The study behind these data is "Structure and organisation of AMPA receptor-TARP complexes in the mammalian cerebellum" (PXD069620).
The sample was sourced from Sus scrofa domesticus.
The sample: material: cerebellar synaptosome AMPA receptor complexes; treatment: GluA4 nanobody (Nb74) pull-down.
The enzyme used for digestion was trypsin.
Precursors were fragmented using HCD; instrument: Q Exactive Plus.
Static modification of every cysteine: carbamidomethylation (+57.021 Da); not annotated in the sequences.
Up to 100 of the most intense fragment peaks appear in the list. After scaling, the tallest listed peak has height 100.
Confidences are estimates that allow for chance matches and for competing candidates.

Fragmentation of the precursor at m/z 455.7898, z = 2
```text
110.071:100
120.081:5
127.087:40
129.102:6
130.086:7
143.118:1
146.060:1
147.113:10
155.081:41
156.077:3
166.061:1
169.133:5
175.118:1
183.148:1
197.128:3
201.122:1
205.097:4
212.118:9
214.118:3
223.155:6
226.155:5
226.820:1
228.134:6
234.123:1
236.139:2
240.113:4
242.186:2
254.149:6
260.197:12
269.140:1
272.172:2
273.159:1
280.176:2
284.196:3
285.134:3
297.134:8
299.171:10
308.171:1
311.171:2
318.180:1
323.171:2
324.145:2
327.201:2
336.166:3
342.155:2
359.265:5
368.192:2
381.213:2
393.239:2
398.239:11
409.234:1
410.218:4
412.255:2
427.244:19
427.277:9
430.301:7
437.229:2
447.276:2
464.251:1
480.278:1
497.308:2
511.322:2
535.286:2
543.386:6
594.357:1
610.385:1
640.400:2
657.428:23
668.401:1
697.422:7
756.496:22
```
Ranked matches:
  GPVNLAVLK (99%)
Share of listed intensity explained: 55%
Bond coverage: 8 of 8
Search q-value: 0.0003
Source protein: Glutamate receptor (GRIA1, A0A8D1UTC3)
Position in protein: 758-766
Measured neutral mass: 909.565 Da
Stretches of unproven order: none
Ion assignments:
- a(2), 127.087
- y(1)-H2O, 129.102
- y(1)-NH3, 130.086
- y(1), 147.113
- b(2), 155.081
- int. PV-CO, 169.133
- int. PV, 197.128
- int. VN, 214.118
- a(3), 226.155
- int. NL, 228.134
- b(3)-H2O, 236.139
- y(2)-H2O, 242.186
- b(3), 254.149
- y(2), 260.197
- int. LAV, 284.196
- int. NLA, 299.171
- int. PVN, 311.171
- int. VNL, 327.201
- y(3), 359.265
- b(4), 368.192
- int. VNLA, 398.239
- y(8)++, 427.277
- y(4), 430.301
- parent-NH3++, 447.276
- b(5)-NH3, 464.251
- b(6)-NH3, 535.286
- y(5), 543.386
- int. PVNLAV, 594.357
- y(6)-NH3, 640.400
- y(6), 657.428
- y(7), 756.496